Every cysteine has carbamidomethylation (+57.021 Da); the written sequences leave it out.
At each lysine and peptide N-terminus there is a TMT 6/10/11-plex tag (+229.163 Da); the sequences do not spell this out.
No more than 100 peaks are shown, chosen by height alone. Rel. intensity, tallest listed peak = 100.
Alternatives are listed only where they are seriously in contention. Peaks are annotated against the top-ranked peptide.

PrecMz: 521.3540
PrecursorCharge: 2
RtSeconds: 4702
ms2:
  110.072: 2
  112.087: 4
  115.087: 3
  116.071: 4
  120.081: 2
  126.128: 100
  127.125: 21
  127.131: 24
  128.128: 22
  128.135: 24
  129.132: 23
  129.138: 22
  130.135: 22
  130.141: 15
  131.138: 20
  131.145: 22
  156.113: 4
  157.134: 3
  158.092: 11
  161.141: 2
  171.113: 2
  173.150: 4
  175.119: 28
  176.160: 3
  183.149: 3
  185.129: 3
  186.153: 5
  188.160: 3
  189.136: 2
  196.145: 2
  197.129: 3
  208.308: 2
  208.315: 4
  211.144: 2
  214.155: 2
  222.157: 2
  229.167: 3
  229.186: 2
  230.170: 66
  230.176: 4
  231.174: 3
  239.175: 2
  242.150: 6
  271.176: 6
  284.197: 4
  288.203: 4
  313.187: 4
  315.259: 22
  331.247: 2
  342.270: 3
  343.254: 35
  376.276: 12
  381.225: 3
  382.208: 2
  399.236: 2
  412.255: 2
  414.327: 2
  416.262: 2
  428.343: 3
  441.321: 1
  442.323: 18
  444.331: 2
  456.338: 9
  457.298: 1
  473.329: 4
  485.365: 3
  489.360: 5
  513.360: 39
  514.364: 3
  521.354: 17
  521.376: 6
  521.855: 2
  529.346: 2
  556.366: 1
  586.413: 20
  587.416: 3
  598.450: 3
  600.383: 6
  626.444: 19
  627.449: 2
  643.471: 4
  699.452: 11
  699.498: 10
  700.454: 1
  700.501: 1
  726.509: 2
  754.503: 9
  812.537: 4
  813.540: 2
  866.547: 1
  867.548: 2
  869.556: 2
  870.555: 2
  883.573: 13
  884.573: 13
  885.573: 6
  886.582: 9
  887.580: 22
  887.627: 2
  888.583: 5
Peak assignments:
y1: 175.119
y2: 288.203
y3: 416.262
y4: 529.346
y5: 600.383
y6: 699.452
b1: 343.254
b2: 442.323
b3: 513.360
b4: 626.444
b5: 754.503
y1-NH3: 158.092
y2-NH3: 271.176
y3-NH3: 399.236
a1: 315.259
a2: 414.327
a3: 485.365
a4: 598.450
a5: 726.509
prec++: 521.354
int(AL-CO): 157.134
int(VA): 171.113
int(AL): 185.129
int(LQ-CO): 214.155
int(LQ): 242.150
int(VAL): 284.197
int(ALQ): 313.187
int(VALQ): 412.255
immonium R-NH3: 112.087
whole tag: 230.170
reporter: 126.128
reporter: 127.125
reporter: 127.131
reporter: 128.128
reporter: 128.135
reporter: 129.132
reporter: 129.138
reporter: 130.135
reporter: 130.141
reporter: 131.138
reporter: 131.145
whole tag M+1: 231.174
b3 M+1: 514.364
prec++ M+1: 521.855
b4 M+1: 627.449
y6 M+1: 700.454
Interpretation: LVALQLR
Confidence in the match: confident, 99%
Precursor error: +2.4 ppm
Matched intensity: 73%
Bond coverage: 6 of 6
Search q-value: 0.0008
Protein's organism: Homo sapiens
Neutral mass: 1040.693 Da
Order taken from the database: none

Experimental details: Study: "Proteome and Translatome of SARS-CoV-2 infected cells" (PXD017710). The biological material was derived from Homo sapiens. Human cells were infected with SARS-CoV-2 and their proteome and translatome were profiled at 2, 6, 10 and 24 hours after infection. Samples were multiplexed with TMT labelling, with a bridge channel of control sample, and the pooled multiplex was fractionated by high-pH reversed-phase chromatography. Sample details: run type: fraction series; material: cells; fraction: 8. Protease: trypsin. MS/MS on Q Exactive HF, fragmentation by HCD.